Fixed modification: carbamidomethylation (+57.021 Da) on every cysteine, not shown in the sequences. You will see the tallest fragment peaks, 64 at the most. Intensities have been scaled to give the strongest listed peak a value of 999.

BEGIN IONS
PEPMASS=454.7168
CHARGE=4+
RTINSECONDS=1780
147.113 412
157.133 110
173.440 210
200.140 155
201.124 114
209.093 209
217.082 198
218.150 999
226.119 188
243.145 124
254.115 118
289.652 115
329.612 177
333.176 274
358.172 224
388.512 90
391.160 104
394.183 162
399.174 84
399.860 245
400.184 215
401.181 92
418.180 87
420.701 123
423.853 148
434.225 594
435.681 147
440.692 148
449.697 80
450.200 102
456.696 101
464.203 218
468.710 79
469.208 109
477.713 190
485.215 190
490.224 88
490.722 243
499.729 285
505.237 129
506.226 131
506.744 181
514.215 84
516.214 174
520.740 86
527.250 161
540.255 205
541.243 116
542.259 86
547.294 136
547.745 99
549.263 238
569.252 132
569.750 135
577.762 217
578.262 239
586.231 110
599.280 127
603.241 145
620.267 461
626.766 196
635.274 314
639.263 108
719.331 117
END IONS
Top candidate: none found
Observed mass: 1814.838 Da

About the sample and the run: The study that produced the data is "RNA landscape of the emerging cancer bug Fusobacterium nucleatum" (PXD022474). Taxon: Fusobacterium nucleatum subsp. nucleatum ATCC 23726. Conditions of this sample: strain: ATCC 23726. Digested with trypsin. Tandem mass spectra were obtained on Orbitrap Fusion by means of HCD fragmentation.